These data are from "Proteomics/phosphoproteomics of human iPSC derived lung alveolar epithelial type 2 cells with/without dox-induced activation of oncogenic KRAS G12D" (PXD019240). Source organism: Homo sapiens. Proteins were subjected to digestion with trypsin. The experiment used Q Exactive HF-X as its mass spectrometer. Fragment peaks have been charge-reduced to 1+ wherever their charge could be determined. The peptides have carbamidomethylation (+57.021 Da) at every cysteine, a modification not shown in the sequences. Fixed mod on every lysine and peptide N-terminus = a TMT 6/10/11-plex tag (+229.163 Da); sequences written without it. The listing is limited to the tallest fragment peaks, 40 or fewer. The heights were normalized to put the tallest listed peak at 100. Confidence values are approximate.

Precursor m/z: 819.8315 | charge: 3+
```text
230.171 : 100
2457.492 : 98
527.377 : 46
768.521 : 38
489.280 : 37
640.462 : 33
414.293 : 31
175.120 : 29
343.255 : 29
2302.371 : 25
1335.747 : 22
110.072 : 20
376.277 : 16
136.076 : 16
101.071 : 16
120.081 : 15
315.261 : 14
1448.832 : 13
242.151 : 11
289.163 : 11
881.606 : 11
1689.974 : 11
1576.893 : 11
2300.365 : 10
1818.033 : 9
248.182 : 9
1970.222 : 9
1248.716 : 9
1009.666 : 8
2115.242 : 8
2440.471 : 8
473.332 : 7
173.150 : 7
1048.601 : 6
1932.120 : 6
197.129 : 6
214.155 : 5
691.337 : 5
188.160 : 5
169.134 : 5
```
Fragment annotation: 175.120 (y1) | 489.280 (y4) | 691.337 (y6) | 1048.601 (y7) | 1248.716 (y9) | 1335.747 (y10) | 1448.832 (y11) | 1576.893 (y12) | 1689.974 (y13) | 1818.033 (y14) | 2115.242 (y17) | 343.255 (b1) | 414.293 (b2) | 527.377 (b3) | 640.462 (b4) | 768.521 (b5) | 881.606 (b6) | 1009.666 (b7) | 315.261 (a1) | 2457.492 (precursor) | 214.155 (internal IQ-CO) | 242.151 (internal IQ) | 101.071 (immonium Q) | 230.171 (cleaved tag)
First choice: LALIQLQISSIKSDNVTR
Reliability: 99%
Modifications: only the fixed ones
Elemental formula: C103[13C]8H195N27[15N]2O32
Precursor mass error: -0.2 ppm
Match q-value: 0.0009
From protein: Omega-amidase NIT2 (NIT2, Q9NQR4)
Position in protein: 6-23
Species: Homo sapiens
Measured neutral mass: 2456.473 Da